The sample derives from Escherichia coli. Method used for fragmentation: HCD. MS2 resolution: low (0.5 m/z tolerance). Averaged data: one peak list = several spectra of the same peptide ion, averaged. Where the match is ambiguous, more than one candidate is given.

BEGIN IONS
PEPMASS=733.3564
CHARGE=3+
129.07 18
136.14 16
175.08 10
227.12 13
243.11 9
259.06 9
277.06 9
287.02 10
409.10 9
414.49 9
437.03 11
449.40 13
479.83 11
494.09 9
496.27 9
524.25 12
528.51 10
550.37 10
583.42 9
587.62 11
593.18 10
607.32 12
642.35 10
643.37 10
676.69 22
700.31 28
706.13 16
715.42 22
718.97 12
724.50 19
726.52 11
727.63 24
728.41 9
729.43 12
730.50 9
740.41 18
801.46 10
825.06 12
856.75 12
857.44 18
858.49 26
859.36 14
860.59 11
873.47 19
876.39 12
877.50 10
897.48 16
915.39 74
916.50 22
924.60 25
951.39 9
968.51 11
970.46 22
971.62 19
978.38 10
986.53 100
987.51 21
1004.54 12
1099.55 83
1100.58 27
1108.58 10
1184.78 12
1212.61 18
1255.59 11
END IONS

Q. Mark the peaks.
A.
m/z 136.14: immonium Y
m/z 175.08: y1+
m/z 409.10: y3+
m/z 494.09: y10++ or b8++
m/z 496.27: y4+
m/z 550.37: y11++ or b9++
m/z 642.35: b11++
m/z 700.31: y6+
m/z 727.63: p-H2O+++
m/z 801.46: y7+
m/z 858.49: y8+
m/z 859.36: y8+ isotope
m/z 873.47: b7+
m/z 897.48: y9-H2O+
m/z 915.39: y9+
m/z 916.50: y9+ isotope
m/z 986.53: y10+ or b8+
m/z 1099.55: y11+ or b9+
m/z 1212.61: b10+ or y12+

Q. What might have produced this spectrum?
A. DDEERPMILIAGGTGFSYAR
Probability correct: 0.99

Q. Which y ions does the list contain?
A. y1, y3, y4, y6, y7, y8 and y9.

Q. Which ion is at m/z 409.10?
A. Assignment for m/z 409.10: y3+, i.e. the last 3 residues (YAR), charge 1+.

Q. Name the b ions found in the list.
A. b7 and b11.